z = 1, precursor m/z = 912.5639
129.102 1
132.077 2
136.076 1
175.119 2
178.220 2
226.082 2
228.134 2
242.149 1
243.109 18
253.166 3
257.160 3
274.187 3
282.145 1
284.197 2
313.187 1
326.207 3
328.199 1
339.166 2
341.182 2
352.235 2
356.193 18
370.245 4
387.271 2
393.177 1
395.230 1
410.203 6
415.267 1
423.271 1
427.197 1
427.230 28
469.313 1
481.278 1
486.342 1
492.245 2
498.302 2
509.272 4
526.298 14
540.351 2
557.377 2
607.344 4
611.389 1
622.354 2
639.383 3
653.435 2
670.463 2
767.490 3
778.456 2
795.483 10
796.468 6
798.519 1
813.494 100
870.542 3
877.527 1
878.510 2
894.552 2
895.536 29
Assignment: NQLAVLRV (99%)
PTMs: none
Chemical formula: C40H73N13O11
Monoisotopic mass: 911.5553 Da
Precursor error: +1.5 ppm
Bonds covered: 7 of 7
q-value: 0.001
From protein: Charged multivesicular body protein 3 (CHMP3, Q9Y3E7)
Position in protein: 93-100
Ions assigned:
- 274.187: y2+
- 387.271: y3+
- 486.342: y4+
- 557.377: y5+
- 670.463: y6+
- 798.519: y7+
- 243.109: b2+
- 356.193: b3+
- 427.230: b4+
- 526.298: b5+
- 639.383: b6+
- 795.483: b7+
- 469.313: y4-NH3+
- 540.351: y5-NH3+
- 653.435: y6-NH3+
- 410.203: b4-NH3+
- 509.272: b5-NH3+
- 622.354: b6-NH3+
- 778.456: b7-NH3+
- 328.199: a3+
- 498.302: a5+
- 611.389: a6+
- 767.490: a7+
- 894.552: prec-H2O+
- 895.536: prec-NH3+
- 242.149: QL internal
- 284.197: LAV internal
- 313.187: QLA internal

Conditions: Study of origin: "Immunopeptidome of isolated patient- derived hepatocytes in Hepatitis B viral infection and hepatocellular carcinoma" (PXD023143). Species of origin: Homo sapiens. Sample conditions: extract: HLA-I bound peptides (immunoprecipitation). These are peptides measured without any protease digest. Spectra from Orbitrap Fusion Lumos, fragmentation method HCD.